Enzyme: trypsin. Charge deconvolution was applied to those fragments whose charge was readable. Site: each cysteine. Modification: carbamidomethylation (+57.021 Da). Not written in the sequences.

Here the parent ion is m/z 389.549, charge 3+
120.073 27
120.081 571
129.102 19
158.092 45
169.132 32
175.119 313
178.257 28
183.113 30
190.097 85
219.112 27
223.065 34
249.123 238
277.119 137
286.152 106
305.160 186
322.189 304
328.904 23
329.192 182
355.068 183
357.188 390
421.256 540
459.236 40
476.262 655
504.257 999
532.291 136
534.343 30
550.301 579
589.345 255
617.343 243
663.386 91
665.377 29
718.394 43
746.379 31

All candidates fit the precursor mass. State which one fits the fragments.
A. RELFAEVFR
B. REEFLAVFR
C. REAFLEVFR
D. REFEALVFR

Best fit: C

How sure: confident
Peak annotations: {"175.119": "y1", "322.189": "y2", "421.256": "y3", "550.301": "y4", "663.386": "y5", "286.152": "b2", "357.188": "b3", "504.257": "b4", "617.343": "b5", "746.379": "b6", "158.092": "y1-NH3", "305.160": "y2-NH3", "532.291": "y4-H2O", "329.192": "a3", "476.262": "a4", "589.345": "a5", "718.394": "a6", "219.112": "internal-AF", "120.081": "imm. F"}